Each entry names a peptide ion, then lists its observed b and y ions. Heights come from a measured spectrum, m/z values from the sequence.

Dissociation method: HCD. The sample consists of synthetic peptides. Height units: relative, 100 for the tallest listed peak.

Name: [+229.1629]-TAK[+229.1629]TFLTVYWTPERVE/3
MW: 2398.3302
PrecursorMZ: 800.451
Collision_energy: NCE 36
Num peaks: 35
148.060 2 y1
247.129 2 y2
315.166 3 y5²⁺
331.218 8 b1
380.260 10 b3²⁺
402.255 5 b2
403.230 17 y3
430.784 20 b4²⁺
504.318 55 b5²⁺
532.273 2 y4
560.860 61 b6²⁺
611.384 100 b7²⁺
629.325 36 y5
660.918 66 b8²⁺
730.373 29 y6
742.450 54 b9²⁺
759.513 2 b3
835.490 8 b10²⁺
860.561 2 b4
886.013 11 b11²⁺
916.452 28 y7
999.061 2 b13²⁺
999.549 3 y14²⁺
1007.629 3 b5
1035.067 6 y15²⁺
1079.516 33 y8
1120.713 3 b6
1178.584 11 y9
1221.761 4 b7
1279.632 11 y10
1320.829 2 b8
1392.716 5 y11
1483.892 1 b9
1539.784 1 y12
1640.832 1 y13

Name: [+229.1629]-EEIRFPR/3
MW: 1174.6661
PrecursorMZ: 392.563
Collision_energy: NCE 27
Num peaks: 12
175.119 3 y1
210.124 1 y3²⁺
272.172 6 y2
344.716 100 y5²⁺
359.213 8 b1
379.224 9 b4²⁺
409.238 5 y6²⁺
419.240 10 y3
452.758 6 b5²⁺
488.255 47 b2
501.285 2 b6²⁺
601.339 2 b3

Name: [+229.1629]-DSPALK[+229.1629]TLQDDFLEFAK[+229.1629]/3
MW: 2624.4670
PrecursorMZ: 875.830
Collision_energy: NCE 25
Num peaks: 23
345.197 25 b1
376.276 19 y1
432.229 14 b2
447.313 17 y2
535.834 14 b6²⁺
586.358 11 b7²⁺
594.381 24 y3
642.900 30 b8²⁺
706.929 30 b9²⁺
723.424 22 y4
764.443 68 b10²⁺
821.956 100 b11²⁺
836.508 16 y5
895.490 30 b12²⁺
952.032 35 b13²⁺
957.043 8 y12²⁺
983.576 33 y6
1016.554 30 b14²⁺
1090.088 11 b15²⁺
1097.630 11 y15²⁺
1098.603 26 y7
1125.607 10 b16²⁺
1213.630 6 y8

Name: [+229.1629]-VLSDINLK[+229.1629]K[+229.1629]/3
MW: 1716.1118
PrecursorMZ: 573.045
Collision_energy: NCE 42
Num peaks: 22
329.239 100 b1
367.270 9 y2²⁺
376.276 60 y1
423.812 12 y3²⁺
442.323 30 b2
480.834 15 y4²⁺
529.355 11 b3
537.376 53 y5²⁺
594.889 6 y6²⁺
638.405 18 y7²⁺
644.382 65 b4
671.429 7 b8²⁺
694.948 29 y8²⁺
733.534 10 y2
757.466 12 b5
846.618 5 y3
871.509 17 b6
960.661 7 y4
984.593 7 b7
1073.745 3 y5
1188.772 3 y6
1275.804 2 y7

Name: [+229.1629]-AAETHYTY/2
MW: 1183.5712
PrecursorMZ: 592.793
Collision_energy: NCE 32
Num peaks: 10
182.081 9 y1
283.129 9 y2
292.129 4 y4²⁺
370.200 100 b5²⁺
451.732 26 b6²⁺
501.287 8 b3
502.256 22 b7²⁺
602.335 98 b4
739.394 42 b5
902.457 3 b6

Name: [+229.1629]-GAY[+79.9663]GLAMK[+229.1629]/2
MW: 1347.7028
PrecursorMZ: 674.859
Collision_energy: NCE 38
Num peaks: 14
287.192 47 b1
358.229 41 b2
376.276 100 y1
507.316 47 y2
578.353 46 y3
601.258 18 b3
658.280 17 b4
691.437 14 y4
748.459 25 y5
771.364 32 b5
842.401 37 b6
973.442 17 b7
991.489 15 y6
1062.526 7 y7

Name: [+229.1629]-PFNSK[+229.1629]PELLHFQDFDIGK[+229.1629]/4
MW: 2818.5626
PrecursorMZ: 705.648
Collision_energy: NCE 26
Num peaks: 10
433.297 50 y2
541.320 25 b10³⁺
546.381 25 y3
633.029 50 b12³⁺
661.408 25 y4
671.372 75 b13³⁺
720.395 50 b14³⁺
742.948 25 b9²⁺
758.737 100 b15³⁺
796.432 25 b16³⁺

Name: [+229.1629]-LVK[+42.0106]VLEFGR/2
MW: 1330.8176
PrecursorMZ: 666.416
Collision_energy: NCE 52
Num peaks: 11
175.119 76 y1
232.140 18 y2
343.254 100 b1
379.209 39 y3
442.323 53 b2
508.251 4 y4
612.428 47 b3
621.336 3 y5
711.497 12 b4
720.404 2 y6
824.581 1 b5